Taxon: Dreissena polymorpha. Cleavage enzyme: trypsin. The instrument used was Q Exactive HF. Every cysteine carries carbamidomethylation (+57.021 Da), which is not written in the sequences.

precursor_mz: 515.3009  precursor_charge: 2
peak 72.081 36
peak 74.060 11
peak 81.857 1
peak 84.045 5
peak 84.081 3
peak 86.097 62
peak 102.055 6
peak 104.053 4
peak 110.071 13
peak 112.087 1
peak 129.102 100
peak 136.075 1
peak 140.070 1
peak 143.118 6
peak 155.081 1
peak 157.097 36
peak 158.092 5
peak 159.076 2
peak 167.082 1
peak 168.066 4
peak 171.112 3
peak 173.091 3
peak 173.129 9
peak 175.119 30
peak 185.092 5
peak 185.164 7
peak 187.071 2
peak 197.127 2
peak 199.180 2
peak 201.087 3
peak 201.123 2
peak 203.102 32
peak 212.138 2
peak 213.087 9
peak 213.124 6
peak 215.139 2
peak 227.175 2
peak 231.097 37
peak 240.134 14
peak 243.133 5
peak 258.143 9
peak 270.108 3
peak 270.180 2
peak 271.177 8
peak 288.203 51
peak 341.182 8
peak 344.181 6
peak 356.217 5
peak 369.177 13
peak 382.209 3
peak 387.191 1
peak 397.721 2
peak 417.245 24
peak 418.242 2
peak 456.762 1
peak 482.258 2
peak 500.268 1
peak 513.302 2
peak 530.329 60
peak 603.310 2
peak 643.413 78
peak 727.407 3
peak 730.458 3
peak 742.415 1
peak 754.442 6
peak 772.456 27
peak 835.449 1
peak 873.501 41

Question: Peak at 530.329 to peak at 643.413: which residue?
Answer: Observed difference: 113.084. Matching residue: leucine or isoleucine (L/I). Residue mass: 113.084.

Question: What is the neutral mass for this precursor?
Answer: By the relation M = (m/z − 1.00728) × 2, M is 1028.587 Da.

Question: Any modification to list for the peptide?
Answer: No modification to report.

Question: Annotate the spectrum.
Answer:
| m/z | ion |
|---|---|
| 72.081 | imm V |
| 74.060 | imm T |
| 84.045 | imm E-H2O |
| 86.097 | imm L/I |
| 102.055 | imm E |
| 112.087 | imm R-NH3 |
| 129.102 | a2 |
| 157.097 | b2 |
| 158.092 | y1-NH3 |
| 173.129 | int VT-CO |
| 175.119 | y1 |
| 199.180 | int II-CO |
| 201.123 | int VT |
| 203.102 | int TE-CO |
| 213.087 | int TE-H2O |
| 215.139 | int EI-CO |
| 227.175 | int II |
| 231.097 | int TE |
| 240.134 | b3-H2O |
| 243.133 | int EI |
| 258.143 | b3 |
| 271.177 | y2-NH3 |
| 288.203 | y2 |
| 344.181 | int TEI |
| 356.217 | int EII |
| 369.177 | b4-H2O |
| 387.191 | b4 |
| 417.245 | y3 |
| 482.258 | b5-H2O |
| 500.268 | b5 |
| 513.302 | y4-NH3 |
| 530.329 | y4 |
| 643.413 | y5 |
| 754.442 | y6-H2O |
| 772.456 | y6 |
| 873.501 | y7 |

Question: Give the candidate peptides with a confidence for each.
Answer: GVTEIIEIR - 0.99

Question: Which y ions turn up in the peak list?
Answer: y1, y2, y3, y4, y5, y6 and y7.

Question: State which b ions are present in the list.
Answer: b2, b3, b4 and b5.